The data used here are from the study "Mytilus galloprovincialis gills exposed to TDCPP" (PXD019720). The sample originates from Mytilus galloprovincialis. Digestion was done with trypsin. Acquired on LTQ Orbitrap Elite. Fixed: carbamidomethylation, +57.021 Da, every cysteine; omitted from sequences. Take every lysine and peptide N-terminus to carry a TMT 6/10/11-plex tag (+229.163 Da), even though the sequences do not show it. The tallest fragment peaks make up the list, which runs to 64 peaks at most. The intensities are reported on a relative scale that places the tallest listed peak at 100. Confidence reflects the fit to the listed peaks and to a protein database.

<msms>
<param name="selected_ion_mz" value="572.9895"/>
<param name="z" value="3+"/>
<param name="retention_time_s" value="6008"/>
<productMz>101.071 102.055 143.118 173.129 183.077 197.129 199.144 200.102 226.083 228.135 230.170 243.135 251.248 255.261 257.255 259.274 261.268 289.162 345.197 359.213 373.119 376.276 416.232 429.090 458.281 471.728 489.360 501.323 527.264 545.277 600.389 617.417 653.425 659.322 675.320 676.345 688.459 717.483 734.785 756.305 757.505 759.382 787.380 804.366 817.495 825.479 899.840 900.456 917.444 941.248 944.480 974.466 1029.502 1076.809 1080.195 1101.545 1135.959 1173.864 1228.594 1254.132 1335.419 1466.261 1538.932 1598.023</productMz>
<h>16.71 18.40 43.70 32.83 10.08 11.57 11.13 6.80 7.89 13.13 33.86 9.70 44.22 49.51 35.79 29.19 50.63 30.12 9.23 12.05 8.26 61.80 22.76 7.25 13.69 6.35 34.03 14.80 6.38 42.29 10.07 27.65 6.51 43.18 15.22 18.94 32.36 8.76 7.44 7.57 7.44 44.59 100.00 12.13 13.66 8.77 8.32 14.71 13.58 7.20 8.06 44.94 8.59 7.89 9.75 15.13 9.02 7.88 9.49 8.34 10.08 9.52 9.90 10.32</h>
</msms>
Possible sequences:
1. GEENQIEAQIK | 0.98
Mods: only the fixed ones | Chemical formula: C68[13C]8H127N17[15N]2O25 | Calculated monoisotopic mass: 1715.9460 Da | Precursor error: +0.4 ppm
Annotated peaks: 101.071 immonium Q | 102.055 immonium E | 230.170 cleaved tag | 376.276 y(1) | 416.232 b(2) | 489.360 y(2) | 527.264 b(3)-H2O | 545.277 b(3) | 600.389 y(3)-NH3 | 617.417 y(3) | 659.322 b(4) | 688.459 y(4) | 759.382 a(5) | 787.380 b(5) | 817.495 y(5) | 900.456 b(6) | 1029.502 b(7) | 1228.594 b(9)